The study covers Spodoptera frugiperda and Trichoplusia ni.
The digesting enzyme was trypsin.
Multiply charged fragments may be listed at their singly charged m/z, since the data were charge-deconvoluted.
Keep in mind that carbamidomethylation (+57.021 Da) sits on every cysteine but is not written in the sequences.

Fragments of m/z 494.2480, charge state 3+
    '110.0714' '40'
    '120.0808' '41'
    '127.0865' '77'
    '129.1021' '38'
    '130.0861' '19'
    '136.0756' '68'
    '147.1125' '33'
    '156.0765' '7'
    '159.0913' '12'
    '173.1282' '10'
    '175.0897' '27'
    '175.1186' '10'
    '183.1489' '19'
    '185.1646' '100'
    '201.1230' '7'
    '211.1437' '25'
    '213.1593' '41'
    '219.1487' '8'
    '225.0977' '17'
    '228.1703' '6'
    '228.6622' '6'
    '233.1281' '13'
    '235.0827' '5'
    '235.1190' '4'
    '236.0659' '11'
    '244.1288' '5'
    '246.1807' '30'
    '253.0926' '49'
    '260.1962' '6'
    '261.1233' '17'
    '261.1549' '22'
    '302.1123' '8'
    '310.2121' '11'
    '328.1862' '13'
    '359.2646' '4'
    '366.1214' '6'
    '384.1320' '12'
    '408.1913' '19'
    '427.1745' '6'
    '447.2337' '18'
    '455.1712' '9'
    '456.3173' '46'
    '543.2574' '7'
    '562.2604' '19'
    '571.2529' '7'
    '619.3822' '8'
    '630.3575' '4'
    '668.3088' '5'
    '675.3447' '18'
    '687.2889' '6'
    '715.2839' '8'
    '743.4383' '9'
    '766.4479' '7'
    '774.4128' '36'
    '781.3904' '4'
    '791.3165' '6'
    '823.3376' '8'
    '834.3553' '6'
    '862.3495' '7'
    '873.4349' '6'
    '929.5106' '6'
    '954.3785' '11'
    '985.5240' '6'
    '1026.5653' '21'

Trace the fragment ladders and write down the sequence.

For the precursor at m/z 494.2480 in charge state 3+, the neutral mass is 1479.722 Da.

From a start of water plus a proton (19.018), the y ions read from the C-terminal end:
y1 147.1125: +128.0947 = K
y2 246.1807: +99.0682 = V
y3 359.2646: +113.0839 = L/I
y4 456.3173: +97.0527 = P
y5 619.3822: +163.0649 = Y
y6 766.4479: +147.0657 = F
y7 929.5106: +163.0627 = Y
y8 1026.5653: +97.0547 = P
The whole peptide (MH+) lies 454.16 above the last y ion, matching an unresolved gap

Starting from a proton (1.007), the b series reads from the N-terminus:
b ion 455.1712: +454.1639 = an unresolved gap
b ion 715.2839: +260.1127 = a gap consistent with L/I + M(+15.99), or P + Y
b ion 862.3495: +147.0656 = F

The steps fix [454.1639 Da]PYFYPLVK, where a mass stands for residues that they leave open. Mass does not tell L from I, so L stands for either.

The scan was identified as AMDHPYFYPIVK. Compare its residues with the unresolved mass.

AMDH accounts for the 454.1639 gap (calc. 454.163).
Total: 1479.722 Da calculated, 1479.722 Da from the precursor.

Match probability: 99%
Explained peaks:
110.0714,Imm-H
120.0808,Imm-F
129.1021,y1-H2O
130.0861,y1-NH3
136.0756,Imm-Y
147.1125,y1
175.0897,a2
228.1703,y2-H2O
228.6622,y4++
246.1807,y2
310.2121,PIV internal
359.2646,y3
384.1320,MDH internal
408.1913,PYF internal
427.1745,a4
455.1712,b4
456.3173,y4
571.2529,PYFY internal
619.3822,y5
668.3088,PYFYP internal
687.2889,a6
715.2839,b6
766.4479,y6
781.3904,PYFYPI internal
834.3553,a7
862.3495,b7
929.5106,y7
1026.5653,y8